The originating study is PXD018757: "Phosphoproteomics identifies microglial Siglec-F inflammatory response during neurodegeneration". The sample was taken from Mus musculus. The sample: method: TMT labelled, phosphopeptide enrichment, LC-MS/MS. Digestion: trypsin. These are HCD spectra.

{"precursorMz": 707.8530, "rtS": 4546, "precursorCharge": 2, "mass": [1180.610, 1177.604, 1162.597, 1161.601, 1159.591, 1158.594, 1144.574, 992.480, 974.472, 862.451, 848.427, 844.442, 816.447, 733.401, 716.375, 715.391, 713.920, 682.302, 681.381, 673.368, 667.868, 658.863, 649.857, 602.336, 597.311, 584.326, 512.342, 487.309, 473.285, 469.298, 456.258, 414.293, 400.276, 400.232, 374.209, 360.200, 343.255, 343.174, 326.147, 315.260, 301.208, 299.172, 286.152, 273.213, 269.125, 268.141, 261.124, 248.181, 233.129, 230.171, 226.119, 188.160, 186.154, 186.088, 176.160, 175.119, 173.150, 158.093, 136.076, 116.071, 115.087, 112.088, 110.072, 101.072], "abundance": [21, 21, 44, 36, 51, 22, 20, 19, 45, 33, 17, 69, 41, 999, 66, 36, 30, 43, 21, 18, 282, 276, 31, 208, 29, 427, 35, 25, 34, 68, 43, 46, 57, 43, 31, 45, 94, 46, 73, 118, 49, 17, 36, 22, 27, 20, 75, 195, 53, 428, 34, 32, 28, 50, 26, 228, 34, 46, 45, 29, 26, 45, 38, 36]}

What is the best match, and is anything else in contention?
* [+229.1629]-IGS[+79.9663]DPYLGQR: 0.99

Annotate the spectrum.
y6 733.401 | whole tag 230.171 | b4-H3PO4 584.326 | parent-H3PO4++ 658.863 | y1 175.119 | a1 315.260 | b1 343.255 | int. PY 261.124 | b6-H3PO4 844.442 | b3-H3PO4 469.298 | y6-NH3 716.375 | b2 400.276 | int. PY-CO 233.129 | int. GQ 186.088 | y3-NH3 343.174 | y1-NH3 158.093 | Y immonium 136.076 | y9-H3PO4 974.472 | y3 360.200 | R-NH3 immonium 112.088 | y4-NH3 456.258 | b4 682.302 | Q immonium 101.072 | y2-NH3 286.152 | y4 473.285 | int. PYL 374.209 | b5-H3PO4 681.381 | int. LGQ 299.172 | y7 848.427

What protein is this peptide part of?
Voltage-dependent N-type calcium channel subunit alpha-1B (Cacna1b, O55017), residues 2242 to 2251.

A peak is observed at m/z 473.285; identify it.
Assignment for m/z 473.285: y4, i.e. the last 4 residues (LGQR), charge 1+.

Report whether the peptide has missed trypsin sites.
It has none.

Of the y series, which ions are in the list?
y1, y3, y4, y6 and y7.